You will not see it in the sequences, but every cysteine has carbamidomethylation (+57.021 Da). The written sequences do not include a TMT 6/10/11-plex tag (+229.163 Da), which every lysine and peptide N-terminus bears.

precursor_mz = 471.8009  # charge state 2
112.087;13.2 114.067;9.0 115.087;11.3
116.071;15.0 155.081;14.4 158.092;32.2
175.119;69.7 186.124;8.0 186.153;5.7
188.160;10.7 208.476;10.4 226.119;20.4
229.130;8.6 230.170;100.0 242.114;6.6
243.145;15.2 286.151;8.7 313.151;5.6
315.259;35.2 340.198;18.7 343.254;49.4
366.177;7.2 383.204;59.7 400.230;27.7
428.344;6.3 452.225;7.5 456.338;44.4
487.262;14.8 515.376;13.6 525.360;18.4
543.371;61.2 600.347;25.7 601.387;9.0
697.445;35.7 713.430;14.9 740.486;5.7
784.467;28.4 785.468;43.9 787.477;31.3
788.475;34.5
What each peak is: 112.087 immonium R-NH3, 155.081 internal PG, 158.092 y1-NH3, 175.119 y1, 226.119 internal PGA, 229.130 y2-NH3, 230.170 whole tag, 242.114 internal SPG, 286.151 y3-NH3, 313.151 internal SPGA, 315.259 a1, 343.254 b1, 383.204 y4-NH3, 400.230 y4, 428.344 a2, 456.338 b2, 487.262 y5, 515.376 a3, 525.360 b3-H2O, 543.371 b3, 600.347 y6, 697.445 b5
Candidate: LLSPGAR [99%]
Modifications: only the fixed ones; Calculated mass: 941.5861 Da; Precursor mass error: +1.2 ppm; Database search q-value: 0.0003; From protein: Catechol O-methyltransferase (COMT, P21964); Precursor neutral mass: 941.587 Da; Residues whose order the peaks leave open: P4-G5

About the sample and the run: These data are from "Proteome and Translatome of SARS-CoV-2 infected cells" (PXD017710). Species of origin: Homo sapiens. Recorded for this sample: run type: fraction series; material: cells; fraction: 6. Protein digestion was performed with trypsin. Mass spectrometer Q Exactive HF, fragmentation HCD.